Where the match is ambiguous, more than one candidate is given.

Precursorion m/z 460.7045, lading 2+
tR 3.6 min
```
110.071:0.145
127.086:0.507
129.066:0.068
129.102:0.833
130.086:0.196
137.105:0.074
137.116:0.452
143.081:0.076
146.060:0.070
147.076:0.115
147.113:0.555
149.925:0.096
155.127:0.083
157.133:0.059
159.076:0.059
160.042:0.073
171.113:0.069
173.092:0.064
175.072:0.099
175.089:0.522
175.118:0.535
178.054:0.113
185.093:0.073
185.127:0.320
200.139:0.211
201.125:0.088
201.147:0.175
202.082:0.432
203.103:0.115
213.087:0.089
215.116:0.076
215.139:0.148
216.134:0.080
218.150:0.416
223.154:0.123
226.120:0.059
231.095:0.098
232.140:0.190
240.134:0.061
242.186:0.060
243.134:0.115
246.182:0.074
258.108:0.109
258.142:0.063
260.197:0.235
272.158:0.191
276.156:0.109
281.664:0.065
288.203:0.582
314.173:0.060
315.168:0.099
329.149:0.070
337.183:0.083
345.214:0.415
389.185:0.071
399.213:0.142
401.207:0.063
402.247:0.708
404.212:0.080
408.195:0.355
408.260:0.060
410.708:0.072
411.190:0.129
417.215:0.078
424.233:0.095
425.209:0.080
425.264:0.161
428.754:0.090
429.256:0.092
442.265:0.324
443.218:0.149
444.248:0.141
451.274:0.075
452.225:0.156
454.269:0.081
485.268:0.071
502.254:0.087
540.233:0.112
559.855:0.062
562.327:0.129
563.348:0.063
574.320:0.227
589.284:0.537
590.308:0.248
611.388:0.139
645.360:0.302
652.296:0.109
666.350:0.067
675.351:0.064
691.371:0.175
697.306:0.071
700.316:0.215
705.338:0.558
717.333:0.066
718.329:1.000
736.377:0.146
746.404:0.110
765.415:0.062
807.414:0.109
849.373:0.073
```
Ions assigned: 185.13 [y1 +R(+10.01)] | 272.16 [y2 +S] | 401.21 [y3 +E] | 502.25 [y4 +T] | 589.28 [y5 +S] | 718.33 [y6 +E] | 849.37 [y7 +M] | 700.32 [y6-H2O] | 175.09 [a2]
Assignment: AMESTESR(+10.01) (confident, 99%)
Backbone bonds with an ion: 7 of 7
Species: Homo sapiens

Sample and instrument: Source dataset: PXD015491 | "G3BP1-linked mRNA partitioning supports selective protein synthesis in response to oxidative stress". The sample was taken from Homo sapiens. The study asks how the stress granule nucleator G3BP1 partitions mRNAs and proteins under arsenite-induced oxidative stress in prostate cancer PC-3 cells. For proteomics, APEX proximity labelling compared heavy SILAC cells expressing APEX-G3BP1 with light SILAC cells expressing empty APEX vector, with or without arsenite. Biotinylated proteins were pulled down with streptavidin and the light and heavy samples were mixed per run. Proteins were proteolysed with trypsin. The instrument was Orbitrap Fusion Lumos, and the fragmentation method was HCD.